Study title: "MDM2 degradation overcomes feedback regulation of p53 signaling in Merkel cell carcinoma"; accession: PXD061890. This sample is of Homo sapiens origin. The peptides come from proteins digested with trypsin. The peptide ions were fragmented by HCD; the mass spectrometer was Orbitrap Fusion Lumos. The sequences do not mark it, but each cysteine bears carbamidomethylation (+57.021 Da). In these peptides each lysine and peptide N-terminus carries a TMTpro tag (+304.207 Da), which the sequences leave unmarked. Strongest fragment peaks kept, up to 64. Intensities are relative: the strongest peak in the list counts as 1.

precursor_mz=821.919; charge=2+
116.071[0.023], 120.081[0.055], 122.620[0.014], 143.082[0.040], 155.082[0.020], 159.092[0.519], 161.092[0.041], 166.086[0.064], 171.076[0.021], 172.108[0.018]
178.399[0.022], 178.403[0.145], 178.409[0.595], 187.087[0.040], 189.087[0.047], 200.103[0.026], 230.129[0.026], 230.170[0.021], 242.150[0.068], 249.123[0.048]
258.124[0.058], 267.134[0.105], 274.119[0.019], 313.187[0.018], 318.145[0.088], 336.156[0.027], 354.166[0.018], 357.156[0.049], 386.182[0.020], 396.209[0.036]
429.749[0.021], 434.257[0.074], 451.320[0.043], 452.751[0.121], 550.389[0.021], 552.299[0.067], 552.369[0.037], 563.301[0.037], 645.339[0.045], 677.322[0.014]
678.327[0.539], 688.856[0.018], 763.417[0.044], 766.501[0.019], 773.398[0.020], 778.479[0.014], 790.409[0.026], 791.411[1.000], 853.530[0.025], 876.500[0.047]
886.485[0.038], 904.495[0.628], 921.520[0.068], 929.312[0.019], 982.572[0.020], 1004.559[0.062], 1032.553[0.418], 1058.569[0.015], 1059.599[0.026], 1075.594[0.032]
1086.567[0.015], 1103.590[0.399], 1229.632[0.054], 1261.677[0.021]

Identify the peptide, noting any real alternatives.
#1 EEDLLQAWSTF [0.99]

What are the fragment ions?
imm. F at 120.08; imm. W at 159.09; int. ST-28 at 161.09; y1 at 166.09; int. ST-18 at 171.08; int. QA-28 at 172.11; int. ST at 189.09; int. QA at 200.10; int. AW-28 at 230.13; int. LQ at 242.15; y2-18 at 249.12; int. AW at 258.12; y2 at 267.13; int. WS at 274.12; int. LQA at 313.19; y3-18 at 336.16; y3 at 354.17; int. QAW at 386.18; b1 at 434.26; b2 at 563.30; b3 at 678.33; a4 at 763.42; b4-18 at 773.40; b4 at 791.41; a5 at 876.50; b5-18 at 886.49; b5 at 904.50; a6 at 1004.56; b6 at 1032.55; a7 at 1075.59; b7-17 at 1086.57; b7 at 1103.59